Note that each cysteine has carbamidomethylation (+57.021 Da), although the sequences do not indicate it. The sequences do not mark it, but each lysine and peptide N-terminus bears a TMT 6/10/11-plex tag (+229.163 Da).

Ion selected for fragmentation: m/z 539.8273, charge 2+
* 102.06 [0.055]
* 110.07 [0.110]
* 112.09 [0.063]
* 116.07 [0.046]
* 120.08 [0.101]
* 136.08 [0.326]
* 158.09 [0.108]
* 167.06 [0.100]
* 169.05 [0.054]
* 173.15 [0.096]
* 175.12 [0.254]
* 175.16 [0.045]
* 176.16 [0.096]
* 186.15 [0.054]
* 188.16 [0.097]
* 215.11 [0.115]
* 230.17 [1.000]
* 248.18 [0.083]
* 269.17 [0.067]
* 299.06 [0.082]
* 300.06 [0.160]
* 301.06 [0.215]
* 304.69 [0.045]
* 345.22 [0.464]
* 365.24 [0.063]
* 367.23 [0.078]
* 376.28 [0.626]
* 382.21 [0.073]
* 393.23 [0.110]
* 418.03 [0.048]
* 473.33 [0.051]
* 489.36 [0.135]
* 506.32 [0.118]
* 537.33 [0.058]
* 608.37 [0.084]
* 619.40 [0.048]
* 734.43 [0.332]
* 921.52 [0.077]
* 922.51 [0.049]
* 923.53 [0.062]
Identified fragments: Imm-R-NH3 at 112.09, Imm-Y at 136.08, y1-NH3 at 158.09, y1 at 175.12, y2-NH3 at 215.11, cleaved tag at 230.17, y3 at 345.22, a1 at 365.24, b1 at 393.23, b2 at 506.32, b3 at 619.40, b4 at 734.43
Match: YLLDIGR [0.98]
Modifications: only the fixed ones
Theoretical neutral mass: 1077.6385 Da
Mass error: +1.4 ppm
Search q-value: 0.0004
Precursor neutral mass: 1077.640 Da

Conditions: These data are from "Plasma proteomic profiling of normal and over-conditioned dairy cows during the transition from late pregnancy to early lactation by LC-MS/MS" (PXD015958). Taxon: Bos taurus. Conditions of this sample: strain: Holstein; material: blood plasma. For digestion, trypsin was used. Instrument used: Q Exactive Plus.